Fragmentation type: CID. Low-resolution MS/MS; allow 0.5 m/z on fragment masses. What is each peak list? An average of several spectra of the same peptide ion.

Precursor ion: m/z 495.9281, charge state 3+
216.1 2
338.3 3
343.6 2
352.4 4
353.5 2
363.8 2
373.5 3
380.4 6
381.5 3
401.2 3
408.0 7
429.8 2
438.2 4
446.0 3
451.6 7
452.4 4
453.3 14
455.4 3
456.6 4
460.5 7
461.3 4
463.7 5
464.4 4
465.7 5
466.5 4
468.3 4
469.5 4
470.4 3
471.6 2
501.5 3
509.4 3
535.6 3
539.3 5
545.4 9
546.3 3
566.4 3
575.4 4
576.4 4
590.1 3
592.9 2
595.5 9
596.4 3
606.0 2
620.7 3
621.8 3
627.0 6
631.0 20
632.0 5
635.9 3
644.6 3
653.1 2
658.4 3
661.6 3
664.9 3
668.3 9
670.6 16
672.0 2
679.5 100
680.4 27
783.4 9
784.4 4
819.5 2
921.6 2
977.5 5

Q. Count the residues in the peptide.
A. It contains 14 residues.

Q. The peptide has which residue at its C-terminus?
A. That is lysine (K).

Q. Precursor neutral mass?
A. The calculation (m/z − 1.00728) × 3 returns 1484.762 Da.

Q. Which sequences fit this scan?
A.
* KPAVLGHDEAAYSK	99%

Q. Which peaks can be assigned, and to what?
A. y13 3+ = 453.3; y4 = 468.3; b5 = 509.4; y5 = 539.3; b11 2+ = 545.4; b6 = 566.4; y11 2+ = 595.5; y12 2+ = 631.0; y6 = 668.3; b13 2+ or y13-H2O 2+ = 670.6; y13 2+ = 679.5; y7 = 783.4; y7 iso1 = 784.4; y9 = 977.5

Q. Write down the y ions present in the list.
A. y4, y5, y6, y7, y9, y11, y12 and y13.

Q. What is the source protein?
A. Peptidoglycan-associated lipoprotein (pal, P0A912), residues 152 to 165.

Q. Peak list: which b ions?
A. b5, b6 and b11.

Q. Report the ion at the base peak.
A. m/z 679.5 is y13 2+: the last 13 residues (PAVLGHDEAAYSK), charge 2+.